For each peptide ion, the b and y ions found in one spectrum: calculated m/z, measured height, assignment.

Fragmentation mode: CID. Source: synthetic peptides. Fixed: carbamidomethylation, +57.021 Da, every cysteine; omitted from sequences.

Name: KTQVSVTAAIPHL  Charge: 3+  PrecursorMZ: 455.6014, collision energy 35
183.610	1	y3 2+
229.142	2	b4 2+
230.150	2	b2
240.152	4	y4 2+
269.161	5	y2
272.658	2	b5 2+
275.671	5	y5 2+
311.190	22	y6 2+
322.192	4	b6 2+
358.208	3	b3
361.713	60	y7 2+
366.214	76	y3
372.716	42	b7 2+
408.235	41	b8 2+
411.248	5	y8 2+
443.753	62	b9 2+
479.298	49	y4
500.295	43	b10 2+
504.298	2	y10 2+
544.309	7	b5
550.335	100	y5
568.327	1	y11 2+
617.351	16	b12 2+
618.851	2	y12 2+
621.372	37	y6
643.377	40	b6
722.420	17	y7
744.425	15	b7
815.462	7	b8
886.499	12	b9

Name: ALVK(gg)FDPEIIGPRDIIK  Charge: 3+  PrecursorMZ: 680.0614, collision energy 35
260.197	1	y2
284.197	3	b3
373.281	4	y3
399.745	1	y7 2+
456.287	1	y8 2+
512.829	10	y9 2+
526.335	12	b4
577.351	1	y10 2+
625.877	78	y11 2+
649.361	3	b11 2+
683.390	8	y12 2+
741.462	5	y6
756.925	100	y13 2+
775.938	1	b13 2+
788.430	10	b6
798.483	6	y7
833.452	6	b14 2+
877.994	40	y14 2+
889.994	8	b15 2+
911.567	4	y8
927.528	10	y15 2+
946.536	4	b16 2+
1014.525	3	b8
1024.651	1	y9
1250.747	5	y11

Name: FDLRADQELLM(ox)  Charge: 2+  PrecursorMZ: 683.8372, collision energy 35
263.103	4	b2
279.137	26	y2
376.187	1	b3
392.221	8	y3
488.230	2	b8 2+
521.264	8	y4
532.288	7	b4
544.772	15	b9 2+
552.790	4	y9 2+
601.314	31	b10 2+
603.325	5	b5
610.303	1	y10 2+
649.323	6	y5
718.352	9	b6
764.349	2	y6
835.387	5	y7
846.410	14	b7
975.453	22	b8
991.488	3	y8
1088.537	64	b9
1104.572	4	y9
1201.621	100	b10